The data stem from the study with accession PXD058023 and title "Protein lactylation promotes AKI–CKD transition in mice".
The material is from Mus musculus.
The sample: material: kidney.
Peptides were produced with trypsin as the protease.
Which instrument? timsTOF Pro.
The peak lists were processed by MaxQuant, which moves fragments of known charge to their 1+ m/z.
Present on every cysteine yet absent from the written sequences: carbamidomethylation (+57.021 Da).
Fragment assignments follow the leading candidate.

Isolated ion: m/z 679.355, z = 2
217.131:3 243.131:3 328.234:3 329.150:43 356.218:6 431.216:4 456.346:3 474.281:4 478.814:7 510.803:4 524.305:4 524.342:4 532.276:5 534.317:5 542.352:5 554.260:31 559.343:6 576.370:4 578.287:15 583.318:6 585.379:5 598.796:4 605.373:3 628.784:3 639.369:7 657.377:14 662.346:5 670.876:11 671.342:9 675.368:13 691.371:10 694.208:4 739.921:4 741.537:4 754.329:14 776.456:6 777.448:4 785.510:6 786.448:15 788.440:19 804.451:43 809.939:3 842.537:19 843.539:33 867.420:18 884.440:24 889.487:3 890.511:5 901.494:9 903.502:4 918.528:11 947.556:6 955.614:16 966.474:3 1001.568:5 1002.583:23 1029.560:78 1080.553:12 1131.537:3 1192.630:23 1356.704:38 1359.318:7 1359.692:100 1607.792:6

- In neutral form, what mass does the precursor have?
  By the relation M = (m/z − 1.00728) × 2, M is 1356.695 Da.

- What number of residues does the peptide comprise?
  10 residues.

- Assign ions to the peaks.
  329.150 [y2 +YF], 554.260 [y4 +PQ], 1131.537 [y8], 542.352 [b4], 657.377 [b5 +D], 804.451 [b6 +F], 901.494 [b7 +P], 1029.560 [b8 +Q], 1192.630 [b9 +Y], 524.342 [b4-18], 639.369 [b5-18], 786.448 [b6-18], 776.456 [a6], 1001.568 [a8], 431.216 [int TK[+86.0368]D]

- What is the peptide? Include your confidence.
  IITK[+86.0368]DFPQYF, probability 0.90

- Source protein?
  Ankyrin-3 (Ank3, G5E8K5), residues 1126 to 1135.

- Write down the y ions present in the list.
  y2, y4 and y8.

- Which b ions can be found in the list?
  b4, b5, b6, b7, b8 and b9.